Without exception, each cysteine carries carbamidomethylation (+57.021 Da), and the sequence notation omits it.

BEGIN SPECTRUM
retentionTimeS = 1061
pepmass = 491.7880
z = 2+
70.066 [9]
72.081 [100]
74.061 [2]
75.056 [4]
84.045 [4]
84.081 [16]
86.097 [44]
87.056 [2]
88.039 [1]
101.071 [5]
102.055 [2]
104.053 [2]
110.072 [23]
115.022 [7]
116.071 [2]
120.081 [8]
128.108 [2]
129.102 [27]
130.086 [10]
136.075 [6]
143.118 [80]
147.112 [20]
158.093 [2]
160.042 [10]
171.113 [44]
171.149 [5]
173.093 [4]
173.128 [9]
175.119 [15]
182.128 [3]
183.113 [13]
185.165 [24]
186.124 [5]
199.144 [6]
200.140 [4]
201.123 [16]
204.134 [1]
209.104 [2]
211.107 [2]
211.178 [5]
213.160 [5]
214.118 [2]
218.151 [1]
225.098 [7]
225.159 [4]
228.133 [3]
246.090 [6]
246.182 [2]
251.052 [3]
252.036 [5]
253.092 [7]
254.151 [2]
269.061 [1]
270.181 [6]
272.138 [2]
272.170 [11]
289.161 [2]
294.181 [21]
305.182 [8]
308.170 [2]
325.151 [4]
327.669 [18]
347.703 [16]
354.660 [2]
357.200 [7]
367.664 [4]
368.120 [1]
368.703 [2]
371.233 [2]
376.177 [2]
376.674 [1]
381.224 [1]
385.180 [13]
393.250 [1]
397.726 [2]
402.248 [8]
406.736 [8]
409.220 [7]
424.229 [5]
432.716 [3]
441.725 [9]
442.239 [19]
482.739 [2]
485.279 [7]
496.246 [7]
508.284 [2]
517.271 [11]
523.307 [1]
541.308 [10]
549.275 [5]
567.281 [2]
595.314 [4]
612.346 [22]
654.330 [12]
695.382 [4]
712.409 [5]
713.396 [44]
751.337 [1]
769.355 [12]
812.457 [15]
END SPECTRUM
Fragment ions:
72.081  immonium V
74.061  immonium T
84.081  immonium K-NH3
86.097  immonium L/I
110.072  immonium H
129.102  y1-H2O
130.086  y1-NH3
143.118  a2
147.112  y1
171.113  b2
173.093  int TA
200.140  y2-H2O
201.123  y2-NH3
218.151  y2
225.098  int HS
270.181  b3
305.182  y3
308.170  int AVH
357.200  y7 2+
371.233  b4
397.726  y8-H2O 2+
406.736  y8 2+
409.220  int TAVH
424.229  y4-H2O
442.239  y4
523.307  y5-H2O
541.308  y5
595.314  y6-NH3
612.346  y6
695.382  y7-H2O
713.396  y7
812.457  y8
Proposed peptide: GIVTAVHSAK
Chance of being right: 0.99
PTMs: none; Mass error: +0.7 ppm; Cleavages seen: 8 of 9; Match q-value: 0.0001; Observed mass: 981.561 Da
Another precursor seems to contribute: VLDHDINR (2+, m/z 491.26): y1 175.119, b2 213.160, y2 289.161, y3 402.248, y4 517.271, y5 654.330, y6 769.355

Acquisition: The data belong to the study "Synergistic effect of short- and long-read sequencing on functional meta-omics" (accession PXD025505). Experimental condition: organism: human gut metagenome; material: feces; clinical group: healthy; extract: protein fraction from sequential DNA/RNA/protein extraction, in-gel tryptic digest. The proteins had been digested by trypsin. Data acquired on Q Exactive HF.